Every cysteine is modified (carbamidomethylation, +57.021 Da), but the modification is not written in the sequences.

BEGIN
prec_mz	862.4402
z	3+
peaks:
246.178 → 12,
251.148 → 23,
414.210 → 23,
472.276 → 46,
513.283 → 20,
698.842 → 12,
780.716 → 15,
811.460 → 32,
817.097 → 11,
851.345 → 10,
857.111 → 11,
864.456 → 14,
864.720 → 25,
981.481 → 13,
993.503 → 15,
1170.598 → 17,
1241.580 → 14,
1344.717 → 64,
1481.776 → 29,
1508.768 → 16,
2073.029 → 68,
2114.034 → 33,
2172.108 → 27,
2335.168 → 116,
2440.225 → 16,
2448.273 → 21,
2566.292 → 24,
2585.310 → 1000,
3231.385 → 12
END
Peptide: HLYVLEFSDHPGIHEPLEPEVK [highly likely]
Modified residues: none; Formula: C120H177N29O35; Calculated monoisotopic mass: 2584.2962 Da; Precursor error: +1.0 ppm; Organism: Homo sapiens; Residues whose order the peaks leave open: L5-D9, P11-I13, H14-E15, P16-E18, P19-E20, V21-K22
Peak labels: 2585.310 = prec, 2335.168 = y20, 2073.029 = y18, 1344.717 = y12, 472.276 = y4, 2114.034 = b18, 811.460 = y7, 1481.776 = y13, 2172.108 = y19, 414.210 = b3, 251.148 = b2, 2448.273 = y21, 513.283 = b4, 1508.768 = b13, 1241.580 = b10, 246.178 = y2

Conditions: Organism of origin: Homo sapiens. The proteins were cleaved with trypsin. For these measurements the instrument was timsTOF Pro. Note that fragments of known charge are reported as if singly charged.